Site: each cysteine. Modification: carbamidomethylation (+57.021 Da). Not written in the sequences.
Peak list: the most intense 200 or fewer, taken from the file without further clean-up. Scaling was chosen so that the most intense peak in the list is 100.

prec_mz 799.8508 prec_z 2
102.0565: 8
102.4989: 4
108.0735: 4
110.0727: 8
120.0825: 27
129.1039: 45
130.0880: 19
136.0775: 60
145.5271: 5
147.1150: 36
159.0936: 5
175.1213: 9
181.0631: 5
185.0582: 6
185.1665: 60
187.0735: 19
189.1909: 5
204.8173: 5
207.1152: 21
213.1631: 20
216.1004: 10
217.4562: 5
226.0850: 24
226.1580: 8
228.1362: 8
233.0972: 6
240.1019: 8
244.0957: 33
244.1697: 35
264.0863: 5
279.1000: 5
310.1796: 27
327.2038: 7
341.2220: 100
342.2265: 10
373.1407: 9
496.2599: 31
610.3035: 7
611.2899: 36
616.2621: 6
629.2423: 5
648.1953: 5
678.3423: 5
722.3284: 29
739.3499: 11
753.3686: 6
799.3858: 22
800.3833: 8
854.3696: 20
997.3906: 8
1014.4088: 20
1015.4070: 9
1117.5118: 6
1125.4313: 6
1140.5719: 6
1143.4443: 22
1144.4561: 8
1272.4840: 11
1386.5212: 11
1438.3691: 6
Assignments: 147.1150 (y(1)); 310.1796 (y(2)); 496.2599 (y(3)); 611.2899 (y(4)); 739.3499 (y(5)); 854.3696 (y(6)); 1014.4088 (y(7)); 1143.4443 (y(8)); 1272.4840 (y(9)); 1386.5212 (y(10)); 213.1631 (b(2)); 327.2038 (b(3)); 129.1039 (y(1)-H2O); 130.0880 (y(1)-NH3); 722.3284 (y(5)-NH3); 997.3906 (y(7)-NH3); 1125.4313 (y(8)-H2O); 185.1665 (a(2)); 216.1004 (int. NE-CO); 226.0850 (int. NE-H2O); 228.1362 (int. LN); 244.0957 (int. NE); 373.1407 (int. NEE); 102.0565 (immonium E); 136.0775 (immonium Y); 159.0936 (immonium W); 1015.4070 (y(7) M+1); 1144.4561 (y(8) M+1)
Putative peptide: VLNEECDQN[+0.9840]WYK (confidence 75%) / VLNEECDQ[+0.9840]NWYK (confidence 20%)
These differ only in where the modification sits.
Species: Homo sapiens

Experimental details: Sample source (organism): Homo sapiens. Sample details: material: cell line. Cleavage enzyme: trypsin. Fragmentation = HCD.